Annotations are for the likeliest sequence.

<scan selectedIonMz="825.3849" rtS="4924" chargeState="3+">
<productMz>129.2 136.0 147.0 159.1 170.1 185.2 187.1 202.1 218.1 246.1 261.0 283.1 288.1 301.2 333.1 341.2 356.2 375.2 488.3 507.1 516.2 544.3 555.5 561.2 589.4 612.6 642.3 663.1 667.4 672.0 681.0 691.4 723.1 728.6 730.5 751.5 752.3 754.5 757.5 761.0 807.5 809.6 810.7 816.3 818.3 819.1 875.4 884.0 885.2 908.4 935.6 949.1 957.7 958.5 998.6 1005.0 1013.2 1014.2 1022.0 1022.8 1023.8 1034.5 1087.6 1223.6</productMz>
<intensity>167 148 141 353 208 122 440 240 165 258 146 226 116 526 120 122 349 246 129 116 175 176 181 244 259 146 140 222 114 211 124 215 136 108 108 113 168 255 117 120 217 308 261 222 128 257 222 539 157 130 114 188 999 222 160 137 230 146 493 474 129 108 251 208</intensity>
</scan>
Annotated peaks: 147.0 (y1 +K), 246.1 (y2 +V), 589.4 (y5 +NTQ), 752.3 (y6 +Y), 1223.6 (y10), 612.6 (y10^2), 681.0 (y11^2 +H), 754.5 (y12^2 +F), 818.3 (y13^2 +Q), 884.0 (y14^2 +M), 957.7 (y15^2 +F), 1022.0 (y16^2 +E), 1087.6 (y17^2 +M), 187.1 (b2 +VS), 301.2 (b3 +N), 561.2 (b5 +ME), 129.2 (y1-H2O), 356.2 (y3-H2O), 809.6 (y13-H2O^2), 544.3 (b5-NH3), 159.1 (a2), 136.0 (imm(Y))
Leading candidate: VSNMEFMQFHPTC(+57.02)LYNTQVK
Assignment confidence: firm
Chemical formula: C109H164N28O32S3
Calculated mass: 2473.1229 Da
Precursor error: +4.0 ppm
Intensity explained: 48%
Bonds covered: 13 of 19
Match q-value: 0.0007
Precursor neutral mass: 2473.133 Da

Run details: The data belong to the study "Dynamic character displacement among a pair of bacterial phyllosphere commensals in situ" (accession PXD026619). Organisms in this study: Rhizobium sp. Leaf68 and Sphingomonas sp. Leaf257. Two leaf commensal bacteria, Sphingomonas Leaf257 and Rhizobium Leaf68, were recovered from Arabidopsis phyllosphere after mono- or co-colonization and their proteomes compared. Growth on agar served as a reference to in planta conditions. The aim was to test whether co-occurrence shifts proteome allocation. Peptides were produced with trypsin as the protease. Spectra from Orbitrap Fusion, fragmentation method HCD. Fragment m/z values are accurate only to about 0.5.